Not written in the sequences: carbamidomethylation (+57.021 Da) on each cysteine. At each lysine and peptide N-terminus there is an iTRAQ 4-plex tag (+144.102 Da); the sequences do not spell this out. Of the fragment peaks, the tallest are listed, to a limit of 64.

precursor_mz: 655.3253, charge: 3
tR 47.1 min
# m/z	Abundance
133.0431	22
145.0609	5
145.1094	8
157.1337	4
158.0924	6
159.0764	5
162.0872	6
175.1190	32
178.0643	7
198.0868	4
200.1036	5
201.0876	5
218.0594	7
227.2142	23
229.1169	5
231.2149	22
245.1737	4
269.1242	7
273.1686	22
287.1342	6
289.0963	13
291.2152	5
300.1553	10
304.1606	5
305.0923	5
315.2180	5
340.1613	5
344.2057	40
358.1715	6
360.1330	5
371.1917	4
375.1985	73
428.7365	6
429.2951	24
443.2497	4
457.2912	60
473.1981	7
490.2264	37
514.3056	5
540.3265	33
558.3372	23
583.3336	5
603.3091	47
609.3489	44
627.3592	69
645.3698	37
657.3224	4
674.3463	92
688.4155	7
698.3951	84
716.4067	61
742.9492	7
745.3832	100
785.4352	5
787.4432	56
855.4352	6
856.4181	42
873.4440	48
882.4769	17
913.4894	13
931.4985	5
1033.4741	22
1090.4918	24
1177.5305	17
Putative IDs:
#1 QAITSAASGCQAALDAER: 99%
Chemical formula: C76[13C]3H134N25[15N]O30S | Calculated mass: 1962.9551 Da | Bonds covered: 17 of 17
Assigned peaks: 133.04 = imm(C(cam)) | 145.06 = SG internal | 145.11 = whole tag | 158.09 = y1-17 | 159.08 = SA internal | 175.12 = y1 | 200.10 = QA internal | 201.09 = AE internal | 218.06 = GC internal | 229.12 = LD internal | 245.17 = a1 | 273.17 = b1 | 287.13 = y2-17 | 289.10 = CQ internal | 300.16 = ALD internal | 304.16 = y2 | 305.09 = SGC internal | 344.21 = b2 | 358.17 = y3-17 | 360.13 = CQA internal | 371.19 = AALD internal | 375.20 = y3 | 429.30 = a3 | 457.29 = b3 | 473.20 = y4-17 | 490.23 = y4 | 540.33 = b4-18 | 558.34 = b4 | 603.31 = y5 | 627.36 = b5-18 | 645.37 = b5 | 657.32 = y6-17 | 674.35 = y6 | 688.42 = a6 | 698.40 = b6-18 | 716.41 = b6 | 745.38 = y7 | 787.44 = b7 | 855.44 = y8-18 | 856.42 = y8-17 | 873.44 = y8 | 913.49 = b9-18 | 931.50 = b9 | 1033.47 = y9 | 1090.49 = y10 | 1177.53 = y11

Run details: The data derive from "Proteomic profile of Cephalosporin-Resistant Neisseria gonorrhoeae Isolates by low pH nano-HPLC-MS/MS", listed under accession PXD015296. The material is from Neisseria gonorrhoeae. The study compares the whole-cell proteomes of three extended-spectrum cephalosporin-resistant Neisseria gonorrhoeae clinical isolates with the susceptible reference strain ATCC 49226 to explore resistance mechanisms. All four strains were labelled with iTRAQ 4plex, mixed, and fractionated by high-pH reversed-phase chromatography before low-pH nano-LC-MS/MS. Sample conditions: material: cells; medium: GC agar; time: 20 h growth; extract: whole-cell lysate, tryptic peptides; itraq channels: reference strain ATCC 49226 (114) and three cephalosporin-resistant clinical isolates (115, 116, 117). Proteins were subjected to digestion with trypsin. The instrument was Q Exactive.